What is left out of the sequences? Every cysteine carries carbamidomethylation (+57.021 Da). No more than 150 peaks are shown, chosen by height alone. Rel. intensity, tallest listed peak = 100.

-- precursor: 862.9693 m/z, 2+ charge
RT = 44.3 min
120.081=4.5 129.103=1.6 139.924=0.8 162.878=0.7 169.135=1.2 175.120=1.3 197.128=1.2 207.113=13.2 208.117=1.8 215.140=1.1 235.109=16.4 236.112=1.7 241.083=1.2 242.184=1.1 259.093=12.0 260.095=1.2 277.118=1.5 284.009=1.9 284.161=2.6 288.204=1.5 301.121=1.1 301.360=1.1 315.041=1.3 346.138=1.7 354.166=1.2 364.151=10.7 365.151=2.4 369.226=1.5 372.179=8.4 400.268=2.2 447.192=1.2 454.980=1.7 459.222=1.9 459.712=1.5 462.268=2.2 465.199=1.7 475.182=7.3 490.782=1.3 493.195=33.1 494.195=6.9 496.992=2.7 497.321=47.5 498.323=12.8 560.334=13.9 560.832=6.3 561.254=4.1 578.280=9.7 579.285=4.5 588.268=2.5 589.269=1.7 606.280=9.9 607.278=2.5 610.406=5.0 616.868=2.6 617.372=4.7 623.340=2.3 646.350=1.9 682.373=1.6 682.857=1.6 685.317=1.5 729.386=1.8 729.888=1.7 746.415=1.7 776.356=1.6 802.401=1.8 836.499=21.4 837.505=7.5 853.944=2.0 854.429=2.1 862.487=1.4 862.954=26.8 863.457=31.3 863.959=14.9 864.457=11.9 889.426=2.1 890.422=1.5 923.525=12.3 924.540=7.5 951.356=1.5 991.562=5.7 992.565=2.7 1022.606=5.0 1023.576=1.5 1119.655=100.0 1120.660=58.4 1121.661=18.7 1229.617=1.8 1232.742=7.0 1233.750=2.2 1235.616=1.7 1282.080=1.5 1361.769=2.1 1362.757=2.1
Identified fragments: 120.081 Imm-F, 129.103 y1-18, 169.135 internal-PV-28, 197.128 internal-PV, 207.113 a2, 208.117 a2 isotope, 235.109 b2, 236.112 b2 isotope, 241.083 internal-EE-18, 259.093 internal-EE, 260.095 internal-EE isotope, 277.118 internal-FE, 284.161 internal-PVS, 346.138 b3-18, 354.166 internal-EEL-18, 364.151 b3, 365.151 b3 isotope, 372.179 internal-EEL, 400.268 y3, 462.268 y8^2, 465.199 a4, 475.182 b4-18, 493.195 b4, 494.195 b4 isotope, 497.321 y4, 498.323 y4 isotope, 560.334 y10^2, 560.832 y10^2 isotope, 578.280 a5, 579.285 a5 isotope, 588.268 b5-18, 589.269 b5-18 isotope, 606.280 b5, 607.278 b5 isotope, 610.406 y5, 616.868 y11^2, 623.340 internal-PVSPEI, 685.317 b6-18, 802.401 b7, 836.499 y7, 837.505 y7 isotope, 889.426 b8, 923.525 y8, 1022.606 y9, 1119.655 y10, 1120.660 y10 isotope, 1121.661 y10 2nd isotope, 1232.742 y11, 1233.750 y11 isotope, 1361.769 y12
Candidates:
1) SFEELPVSPEIPPRK [99%]
Calculated monoisotopic mass: 1723.9145 Da
Error: +5.5 ppm
Bond coverage: 10 of 14
Residues the ladder does not order: S1-F2, P9-E10, P13-K15

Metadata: Organism(s): Homo sapiens. Proteins were digested with trypsin. Precursors were fragmented using HCD.